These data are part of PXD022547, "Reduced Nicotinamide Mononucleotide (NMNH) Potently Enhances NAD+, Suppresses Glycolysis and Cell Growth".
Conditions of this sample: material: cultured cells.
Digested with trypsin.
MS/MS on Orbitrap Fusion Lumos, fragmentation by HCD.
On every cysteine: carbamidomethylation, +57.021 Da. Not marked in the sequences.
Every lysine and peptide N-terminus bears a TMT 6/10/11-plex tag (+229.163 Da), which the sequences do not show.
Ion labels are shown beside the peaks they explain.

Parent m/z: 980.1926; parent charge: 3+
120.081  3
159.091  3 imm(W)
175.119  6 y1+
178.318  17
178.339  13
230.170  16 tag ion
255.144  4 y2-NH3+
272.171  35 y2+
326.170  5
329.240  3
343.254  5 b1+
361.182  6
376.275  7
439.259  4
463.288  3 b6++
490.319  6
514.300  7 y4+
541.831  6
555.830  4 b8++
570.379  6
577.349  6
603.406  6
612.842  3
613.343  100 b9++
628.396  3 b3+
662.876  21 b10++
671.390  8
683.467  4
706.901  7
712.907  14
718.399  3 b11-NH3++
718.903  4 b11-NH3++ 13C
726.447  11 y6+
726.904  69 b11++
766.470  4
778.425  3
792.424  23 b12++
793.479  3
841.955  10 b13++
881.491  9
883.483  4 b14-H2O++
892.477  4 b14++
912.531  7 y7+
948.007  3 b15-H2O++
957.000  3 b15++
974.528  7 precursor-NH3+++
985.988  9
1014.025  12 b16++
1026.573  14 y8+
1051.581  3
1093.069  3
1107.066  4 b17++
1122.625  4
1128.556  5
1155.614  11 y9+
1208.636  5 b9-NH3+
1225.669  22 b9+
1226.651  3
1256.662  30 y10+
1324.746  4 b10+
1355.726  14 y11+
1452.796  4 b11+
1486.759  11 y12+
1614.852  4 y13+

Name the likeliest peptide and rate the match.
- LREPLSGQDVQMVTENWLVLEPR - 99%

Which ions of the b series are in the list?
b1, b3, b6, b8, b9, b10, b11, b12, b13, b14, b15, b16 and b17.

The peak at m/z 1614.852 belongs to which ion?
What appears at m/z 1614.852 is y13+, namely the last 13 residues (QMVTENWLVLEPR), charge 1+.

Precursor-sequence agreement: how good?
Error -0.9 ppm vs. calculated m/z 980.1934.

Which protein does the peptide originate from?
Coiled-coil and C2 domain-containing protein 1B (CC2D1B, Q5T0F9), residues 834 to 856.